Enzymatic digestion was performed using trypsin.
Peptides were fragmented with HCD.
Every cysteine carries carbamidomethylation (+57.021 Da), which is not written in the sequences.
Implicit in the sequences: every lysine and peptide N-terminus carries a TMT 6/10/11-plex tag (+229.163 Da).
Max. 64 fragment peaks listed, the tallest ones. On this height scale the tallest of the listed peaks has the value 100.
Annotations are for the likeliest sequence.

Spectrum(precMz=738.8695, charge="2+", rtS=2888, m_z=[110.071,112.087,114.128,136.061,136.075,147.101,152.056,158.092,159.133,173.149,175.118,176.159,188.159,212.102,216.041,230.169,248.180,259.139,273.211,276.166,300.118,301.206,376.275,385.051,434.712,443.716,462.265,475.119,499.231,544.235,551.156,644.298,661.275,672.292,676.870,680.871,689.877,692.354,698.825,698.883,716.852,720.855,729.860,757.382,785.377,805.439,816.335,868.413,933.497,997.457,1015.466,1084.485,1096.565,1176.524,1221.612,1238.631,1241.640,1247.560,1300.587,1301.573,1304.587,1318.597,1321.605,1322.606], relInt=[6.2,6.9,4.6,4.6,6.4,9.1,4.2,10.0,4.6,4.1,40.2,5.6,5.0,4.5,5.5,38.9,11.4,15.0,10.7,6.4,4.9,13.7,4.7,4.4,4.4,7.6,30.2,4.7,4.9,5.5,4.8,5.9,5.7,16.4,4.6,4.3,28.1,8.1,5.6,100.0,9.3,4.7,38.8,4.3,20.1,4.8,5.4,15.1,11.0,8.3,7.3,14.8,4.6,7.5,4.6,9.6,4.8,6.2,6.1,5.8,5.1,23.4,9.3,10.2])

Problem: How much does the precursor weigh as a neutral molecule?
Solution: Computed: 1475.724 Da. Method: (m/z − 1.00728) × 2.

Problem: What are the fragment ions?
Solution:
* 112.087 = imm. R-NH3
* 136.075 = imm. Y
* 158.092 = y1-NH3
* 175.118 = y1
* 216.041 = imm. Y(ph)
* 230.169 = cleaved tag
* 259.139 = y2-NH3
* 273.211 = a1
* 276.166 = y2
* 301.206 = b1
* 462.265 = y4
* 544.235 = b2
* 644.298 = a4
* 672.292 = b4
* 689.877 = precursor-H3PO4²⁺
* 692.354 = y6
* 729.860 = precursor-H2O²⁺
* 757.382 = a5
* 785.377 = b5
* 805.439 = y7
* 868.413 = b6-H2O
* 933.497 = y9
* 997.457 = b7-H2O
* 1015.466 = b7
* 1084.485 = b8-H2O
* 1176.524 = y10

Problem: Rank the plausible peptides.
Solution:
1) AY(ph)GALTESVTR - very high, 99%